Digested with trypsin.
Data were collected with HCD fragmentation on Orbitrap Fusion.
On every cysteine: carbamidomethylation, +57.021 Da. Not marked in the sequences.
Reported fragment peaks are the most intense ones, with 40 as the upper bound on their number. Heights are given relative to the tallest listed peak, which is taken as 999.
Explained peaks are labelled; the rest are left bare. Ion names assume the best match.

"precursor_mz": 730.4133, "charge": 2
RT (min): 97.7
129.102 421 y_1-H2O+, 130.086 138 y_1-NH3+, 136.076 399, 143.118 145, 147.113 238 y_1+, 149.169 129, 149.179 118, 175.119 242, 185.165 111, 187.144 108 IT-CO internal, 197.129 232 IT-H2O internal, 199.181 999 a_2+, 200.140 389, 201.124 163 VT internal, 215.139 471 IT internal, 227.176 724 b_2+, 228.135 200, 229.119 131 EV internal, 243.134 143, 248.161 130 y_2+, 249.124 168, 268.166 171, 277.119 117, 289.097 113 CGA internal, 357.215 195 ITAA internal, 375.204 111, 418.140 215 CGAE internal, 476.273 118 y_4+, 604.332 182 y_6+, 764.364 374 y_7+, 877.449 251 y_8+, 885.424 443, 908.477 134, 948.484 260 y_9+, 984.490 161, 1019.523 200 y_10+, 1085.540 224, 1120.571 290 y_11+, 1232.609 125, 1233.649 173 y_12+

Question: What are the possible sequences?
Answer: LIITAAICGAEVTK (prob. 99%)

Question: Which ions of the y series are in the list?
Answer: y1, y2, y4, y6, y7, y8, y9, y10, y11 and y12.